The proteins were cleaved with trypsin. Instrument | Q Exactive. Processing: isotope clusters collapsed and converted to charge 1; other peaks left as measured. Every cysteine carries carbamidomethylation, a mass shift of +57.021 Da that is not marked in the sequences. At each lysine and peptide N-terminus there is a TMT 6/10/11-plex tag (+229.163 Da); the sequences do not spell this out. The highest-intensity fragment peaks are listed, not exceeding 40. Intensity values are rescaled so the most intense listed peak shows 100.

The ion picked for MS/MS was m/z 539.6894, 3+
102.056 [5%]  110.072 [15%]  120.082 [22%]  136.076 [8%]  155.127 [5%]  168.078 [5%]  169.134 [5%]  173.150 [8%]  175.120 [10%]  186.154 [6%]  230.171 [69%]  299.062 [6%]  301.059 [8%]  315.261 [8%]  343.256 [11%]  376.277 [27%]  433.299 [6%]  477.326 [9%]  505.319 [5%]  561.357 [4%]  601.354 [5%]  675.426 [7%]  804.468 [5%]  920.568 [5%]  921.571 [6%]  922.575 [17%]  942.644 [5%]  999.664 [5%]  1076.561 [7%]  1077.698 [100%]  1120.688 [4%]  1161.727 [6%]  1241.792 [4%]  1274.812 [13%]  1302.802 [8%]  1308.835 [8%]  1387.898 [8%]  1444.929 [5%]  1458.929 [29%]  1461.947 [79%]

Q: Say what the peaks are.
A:
376.277	y1 +K
505.319	y2 +E
675.426	y4 +GI
804.468	y5 +E
1161.727	y6 +K
1274.812	y7 +L
343.256	b1 +I
942.644	b4 +LKE
999.664	b5 +G
1241.792	b7 +IE
315.261	a1
102.056	immonium E
230.171	tag ion

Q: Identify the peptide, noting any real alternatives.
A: ILKEGIEK (secure)

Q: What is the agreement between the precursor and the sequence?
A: Computed m/z 539.6900, giving -1.1 ppm error.

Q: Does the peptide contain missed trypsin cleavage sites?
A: 1 (after K3).

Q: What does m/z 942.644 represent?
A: Peak m/z 942.644 -> b4: the first 4 residues (ILKE), charge 1+.

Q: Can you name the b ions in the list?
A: b1, b4, b5 and b7.